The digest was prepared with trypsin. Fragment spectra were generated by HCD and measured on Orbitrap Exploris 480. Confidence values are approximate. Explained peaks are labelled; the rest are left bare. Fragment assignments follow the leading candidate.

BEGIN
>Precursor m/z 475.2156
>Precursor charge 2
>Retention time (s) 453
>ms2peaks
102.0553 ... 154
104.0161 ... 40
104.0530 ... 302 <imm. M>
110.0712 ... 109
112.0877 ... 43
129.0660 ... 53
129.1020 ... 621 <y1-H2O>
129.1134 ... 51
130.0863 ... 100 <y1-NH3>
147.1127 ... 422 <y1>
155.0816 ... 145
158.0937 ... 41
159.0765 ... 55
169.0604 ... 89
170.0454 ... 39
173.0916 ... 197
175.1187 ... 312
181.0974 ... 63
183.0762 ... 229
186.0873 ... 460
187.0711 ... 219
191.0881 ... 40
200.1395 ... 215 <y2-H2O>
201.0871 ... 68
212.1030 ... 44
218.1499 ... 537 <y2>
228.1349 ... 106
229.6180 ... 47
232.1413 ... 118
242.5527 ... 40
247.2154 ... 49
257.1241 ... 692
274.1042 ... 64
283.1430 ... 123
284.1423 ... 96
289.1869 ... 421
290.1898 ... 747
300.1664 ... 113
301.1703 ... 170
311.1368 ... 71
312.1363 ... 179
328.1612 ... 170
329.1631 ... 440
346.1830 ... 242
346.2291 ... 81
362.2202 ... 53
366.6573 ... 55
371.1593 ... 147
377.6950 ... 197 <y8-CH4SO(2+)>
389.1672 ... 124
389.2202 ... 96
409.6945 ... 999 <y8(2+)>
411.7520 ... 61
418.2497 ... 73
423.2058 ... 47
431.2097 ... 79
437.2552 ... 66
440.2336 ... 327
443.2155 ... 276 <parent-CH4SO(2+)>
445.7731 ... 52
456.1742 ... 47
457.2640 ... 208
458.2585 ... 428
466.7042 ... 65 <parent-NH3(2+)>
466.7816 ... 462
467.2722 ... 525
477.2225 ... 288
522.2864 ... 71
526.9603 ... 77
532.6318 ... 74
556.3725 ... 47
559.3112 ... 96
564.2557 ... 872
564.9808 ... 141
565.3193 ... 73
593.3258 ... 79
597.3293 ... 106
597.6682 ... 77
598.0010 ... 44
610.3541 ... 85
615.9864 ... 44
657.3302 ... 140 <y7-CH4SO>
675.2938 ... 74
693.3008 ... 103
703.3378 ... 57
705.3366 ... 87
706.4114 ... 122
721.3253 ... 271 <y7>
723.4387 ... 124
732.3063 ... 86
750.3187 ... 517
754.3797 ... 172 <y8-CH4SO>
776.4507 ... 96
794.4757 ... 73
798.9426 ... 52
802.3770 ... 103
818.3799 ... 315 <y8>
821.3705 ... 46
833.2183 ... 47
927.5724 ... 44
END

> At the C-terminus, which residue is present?
Residue: lysine (K).

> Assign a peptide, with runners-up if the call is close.
#1 MPGQM[Oxidation]GNAK, probability 0.98
Apparently also in the isolation window: EAGESMNGR/2 at m/z 475.70, with y1 at 175.12, b2 at 201.09, y2 at 232.14, y3 at 346.18, y4 at 477.22, y5 at 564.26, y6 at 693.30, y7 at 750.32